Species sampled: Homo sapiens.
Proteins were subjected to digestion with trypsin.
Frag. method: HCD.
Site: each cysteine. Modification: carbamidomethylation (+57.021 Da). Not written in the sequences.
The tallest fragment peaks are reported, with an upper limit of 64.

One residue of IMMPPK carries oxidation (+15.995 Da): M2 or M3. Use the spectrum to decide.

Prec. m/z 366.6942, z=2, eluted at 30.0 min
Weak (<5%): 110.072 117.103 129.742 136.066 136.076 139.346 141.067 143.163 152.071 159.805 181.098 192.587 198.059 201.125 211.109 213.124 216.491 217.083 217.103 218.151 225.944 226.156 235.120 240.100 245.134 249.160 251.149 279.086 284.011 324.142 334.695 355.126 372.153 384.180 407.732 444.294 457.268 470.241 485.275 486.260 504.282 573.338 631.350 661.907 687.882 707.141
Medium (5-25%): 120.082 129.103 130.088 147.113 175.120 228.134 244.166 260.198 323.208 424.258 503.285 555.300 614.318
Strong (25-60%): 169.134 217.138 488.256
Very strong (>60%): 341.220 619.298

Supporting ion data: b2 at 245.134 and y4 at 488.256. Fit: M3, not M2. The modification is assigned to M3: IMM[+15.9949]PPK.

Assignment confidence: high, 99%
Annotation: 147.113: y1 | 244.166: y2 | 341.220: y3 | 488.256: y4 | 619.298: y5 | 245.134: b2 | 129.103: y1-H2O | 130.088: y1-NH3 | 226.156: y2-H2O | 323.208: y3-H2O | 424.258: y4-CH4SO | 555.300: y5-CH4SO | 217.138: a2 | 334.695: precursor-CH4SO++ | 279.086: int. MM[+15.9949]